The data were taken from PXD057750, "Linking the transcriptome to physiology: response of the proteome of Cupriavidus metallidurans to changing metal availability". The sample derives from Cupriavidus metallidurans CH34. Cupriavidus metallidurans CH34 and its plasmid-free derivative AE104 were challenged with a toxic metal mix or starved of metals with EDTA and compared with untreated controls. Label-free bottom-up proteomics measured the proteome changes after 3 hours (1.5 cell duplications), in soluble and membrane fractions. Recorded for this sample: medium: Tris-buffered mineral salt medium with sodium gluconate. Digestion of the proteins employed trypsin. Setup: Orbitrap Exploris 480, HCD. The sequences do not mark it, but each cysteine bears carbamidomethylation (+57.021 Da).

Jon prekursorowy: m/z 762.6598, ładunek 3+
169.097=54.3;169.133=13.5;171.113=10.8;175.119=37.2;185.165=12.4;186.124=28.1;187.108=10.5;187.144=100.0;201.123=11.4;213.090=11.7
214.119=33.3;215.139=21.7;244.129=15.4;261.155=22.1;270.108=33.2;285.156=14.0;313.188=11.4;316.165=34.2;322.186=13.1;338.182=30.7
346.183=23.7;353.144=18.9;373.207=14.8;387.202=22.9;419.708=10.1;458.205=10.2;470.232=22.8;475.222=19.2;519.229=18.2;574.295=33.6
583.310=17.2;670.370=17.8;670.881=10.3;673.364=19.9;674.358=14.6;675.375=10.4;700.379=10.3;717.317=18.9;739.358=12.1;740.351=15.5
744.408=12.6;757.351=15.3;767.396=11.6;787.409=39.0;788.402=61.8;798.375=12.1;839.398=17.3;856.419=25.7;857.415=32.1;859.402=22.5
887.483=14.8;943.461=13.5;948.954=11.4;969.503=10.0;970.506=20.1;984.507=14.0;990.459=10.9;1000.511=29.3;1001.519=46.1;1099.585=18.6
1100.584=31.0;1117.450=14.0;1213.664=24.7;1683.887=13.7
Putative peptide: HNPEFTMMEFYAAYTDYR, probability 0.90
Modified residues: none; Precursor mass error: +0.8 ppm; Backbone bonds with an ion: 5 of 17; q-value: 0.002; Source protein: Lysine--tRNA ligase (lysS, Q1LPK6); Taxon: Cupriavidus metallidurans; Observed mass: 2284.958 Da
Labelled peaks: 175.119 = y1, 338.182 = y2, 717.317 = y5, 859.402 = y7, 1117.450 = b9
Looks chimeric with: TIPAFAPGDTVIVNVNVVEGNR (3+), giving 215.139 = b2, 346.183 = y3, 574.295 = y5, 673.364 = y6, 787.409 = y7, 1000.511 = y9, 1099.585 = y10